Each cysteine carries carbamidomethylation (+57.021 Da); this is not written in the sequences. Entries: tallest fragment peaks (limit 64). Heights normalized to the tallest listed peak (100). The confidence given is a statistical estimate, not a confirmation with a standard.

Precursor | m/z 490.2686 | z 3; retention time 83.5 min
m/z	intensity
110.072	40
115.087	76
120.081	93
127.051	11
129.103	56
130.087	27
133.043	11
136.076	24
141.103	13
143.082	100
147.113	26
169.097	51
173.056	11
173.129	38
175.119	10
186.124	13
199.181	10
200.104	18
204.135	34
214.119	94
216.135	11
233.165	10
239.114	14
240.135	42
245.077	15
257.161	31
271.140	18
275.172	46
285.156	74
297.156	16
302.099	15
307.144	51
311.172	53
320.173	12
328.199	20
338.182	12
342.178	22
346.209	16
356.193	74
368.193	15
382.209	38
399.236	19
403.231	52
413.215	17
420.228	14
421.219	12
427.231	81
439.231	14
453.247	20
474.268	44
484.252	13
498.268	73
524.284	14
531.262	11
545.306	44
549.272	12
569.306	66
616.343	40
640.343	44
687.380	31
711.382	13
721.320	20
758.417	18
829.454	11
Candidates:
* AAAAAAAAAAAAAAAGAAGK (firm)
Modifications: none | Elemental formula: C61H105N21O21 | Theoretical neutral mass: 1467.7794 Da | Mass error: +3.1 ppm | From protein: Solute carrier family 12 member 2 (Slc12a2, P55012) | Organism: Mus musculus | Order taken from the database: none
Annotated peaks:
110.072	40	?
115.087	76	a2
120.081	93	?
127.051	11	?
129.103	56	y1-H2O
130.087	27	y1-NH3
133.043	11	?
136.076	24	?
141.103	13	?
143.082	100	b2
147.113	26	y1
169.097	51	?
173.056	11	?
173.129	38	?
175.119	10	?
186.124	13	a3
199.181	10	?
200.104	18	int(AAG)
204.135	34	y2
214.119	94	b3
216.135	11	?
233.165	10	?
239.114	14	?
240.135	42	?
245.077	15	?
257.161	31	y3-H2O
271.140	18	int(AAAG)
275.172	46	y3
285.156	74	b4
297.156	16	?
302.099	15	?
307.144	51	?
311.172	53	?
320.173	12	?
328.199	20	y4-H2O
338.182	12	b5-H2O
342.178	22	?
346.209	16	y4
356.193	74	b5
368.193	15	?
382.209	38	?
399.236	19	a6
403.231	52	y5
413.215	17	?
420.228	14	?
421.219	12	?
427.231	81	b6
439.231	14	?
453.247	20	?
474.268	44	y6
484.252	13	?
498.268	73	b7
524.284	14	?
531.262	11	?
545.306	44	y7
549.272	12	?
569.306	66	b8
616.343	40	y8
640.343	44	b9
687.380	31	y9
711.382	13	b10
721.320	20	?
758.417	18	y10
829.454	11	y11

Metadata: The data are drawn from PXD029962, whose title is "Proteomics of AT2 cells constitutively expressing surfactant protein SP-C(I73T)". Sample source (organism): Mus musculus. Conditions of this sample: strain: C57BL/6J; material: isolated lung alveolar type 2 cells; genotype: Sftpc I73T knock-in (I73T/CreERT). Enzymatic digestion was performed using trypsin. Instrument: Q Exactive HF, HCD.